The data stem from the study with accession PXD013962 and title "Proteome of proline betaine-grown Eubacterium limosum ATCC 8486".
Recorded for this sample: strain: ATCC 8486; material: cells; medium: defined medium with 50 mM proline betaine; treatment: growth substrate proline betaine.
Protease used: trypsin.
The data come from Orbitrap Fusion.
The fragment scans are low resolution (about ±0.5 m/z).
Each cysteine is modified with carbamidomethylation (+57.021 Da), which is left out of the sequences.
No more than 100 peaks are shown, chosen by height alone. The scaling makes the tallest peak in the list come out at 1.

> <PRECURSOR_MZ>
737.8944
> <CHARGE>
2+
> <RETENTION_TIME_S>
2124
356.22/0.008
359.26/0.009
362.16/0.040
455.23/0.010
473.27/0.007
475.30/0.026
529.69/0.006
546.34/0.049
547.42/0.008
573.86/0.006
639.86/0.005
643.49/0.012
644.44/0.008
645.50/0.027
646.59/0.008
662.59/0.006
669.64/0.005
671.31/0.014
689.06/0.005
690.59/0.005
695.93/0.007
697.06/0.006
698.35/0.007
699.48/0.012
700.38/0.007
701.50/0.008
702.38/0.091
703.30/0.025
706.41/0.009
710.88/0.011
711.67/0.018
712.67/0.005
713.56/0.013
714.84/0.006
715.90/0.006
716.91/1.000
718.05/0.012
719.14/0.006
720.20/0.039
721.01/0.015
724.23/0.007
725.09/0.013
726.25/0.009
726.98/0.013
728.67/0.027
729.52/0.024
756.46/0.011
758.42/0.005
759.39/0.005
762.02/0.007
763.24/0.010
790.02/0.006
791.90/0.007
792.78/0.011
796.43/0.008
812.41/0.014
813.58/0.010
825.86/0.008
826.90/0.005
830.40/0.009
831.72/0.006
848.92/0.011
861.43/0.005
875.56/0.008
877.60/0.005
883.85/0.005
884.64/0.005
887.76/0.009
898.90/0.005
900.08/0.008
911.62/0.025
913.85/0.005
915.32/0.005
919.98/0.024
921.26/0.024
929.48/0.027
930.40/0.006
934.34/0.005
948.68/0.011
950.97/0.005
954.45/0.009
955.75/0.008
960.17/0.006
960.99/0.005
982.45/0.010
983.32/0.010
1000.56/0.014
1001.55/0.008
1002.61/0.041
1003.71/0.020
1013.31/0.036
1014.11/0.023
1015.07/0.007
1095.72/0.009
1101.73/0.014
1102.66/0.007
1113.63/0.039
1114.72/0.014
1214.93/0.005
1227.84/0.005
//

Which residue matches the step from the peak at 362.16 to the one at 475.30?
Gap of 113.14 observed, consistent with residue mass 113.08 for leucine or isoleucine (L/I).

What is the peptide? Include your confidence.
EMLVDELVALNTK
Estimated confidence: 99%

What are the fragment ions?
546.34 y5, 1002.61 y9, 362.16 y3, 1113.63 b10, 929.48 b8, 645.50 y6, 475.30 y4, 911.62 b8-H2O, 1003.71 y9 13C, 1114.72 b10 13C, 547.42 y5 13C, 646.59 y6 13C, 930.40 b8 13C

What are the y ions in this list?
y3, y4, y5, y6 and y9.

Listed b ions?
b8 and b10.